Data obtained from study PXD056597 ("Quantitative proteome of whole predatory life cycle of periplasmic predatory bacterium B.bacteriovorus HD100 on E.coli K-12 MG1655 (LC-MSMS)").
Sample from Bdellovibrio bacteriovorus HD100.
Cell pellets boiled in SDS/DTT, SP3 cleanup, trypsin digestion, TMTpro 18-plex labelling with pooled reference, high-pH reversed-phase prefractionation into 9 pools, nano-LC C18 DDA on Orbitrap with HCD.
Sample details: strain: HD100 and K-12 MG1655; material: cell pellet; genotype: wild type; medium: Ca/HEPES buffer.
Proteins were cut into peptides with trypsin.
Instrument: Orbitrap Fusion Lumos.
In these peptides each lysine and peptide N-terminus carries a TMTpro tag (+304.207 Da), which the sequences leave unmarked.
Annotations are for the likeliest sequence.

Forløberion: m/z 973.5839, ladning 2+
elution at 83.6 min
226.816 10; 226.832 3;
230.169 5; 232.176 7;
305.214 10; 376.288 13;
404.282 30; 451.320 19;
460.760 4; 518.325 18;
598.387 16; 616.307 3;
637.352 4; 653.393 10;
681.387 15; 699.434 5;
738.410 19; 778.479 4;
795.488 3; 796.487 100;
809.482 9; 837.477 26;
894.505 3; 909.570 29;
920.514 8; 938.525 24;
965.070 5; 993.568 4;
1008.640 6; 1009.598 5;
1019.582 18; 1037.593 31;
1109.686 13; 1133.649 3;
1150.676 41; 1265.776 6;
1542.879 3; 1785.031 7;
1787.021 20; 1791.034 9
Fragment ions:
- 451.320: y1
- 598.387: y2
- 699.434: y3
- 796.487: y4
- 909.570: y5
- 1008.640: y6
- 1109.686: y7
- 1265.776: y9
- 1542.879: y11
- 404.282: b1
- 518.325: b2
- 681.387: b3
- 738.410: b4
- 837.477: b5
- 938.525: b6
- 1037.593: b7
- 1150.676: b8
- 778.479: y4-H2O
- 920.514: b6-H2O
- 1019.582: b7-H2O
- 1133.649: b8-NH3
- 376.288: a1
- 653.393: a3
- 809.482: a5
- 1009.598: a7
- 965.070: precursor-NH3++
- 305.214: cleaved tag
Putative peptide: VNYGVTVLPTFK
Confidence in the match: 0.99
Chemical formula: C80[13C]14H150N16[15N]4O23; Calculated mass: 1945.1534 Da; Error: -0.1 ppm; Protein's organism: Escherichia coli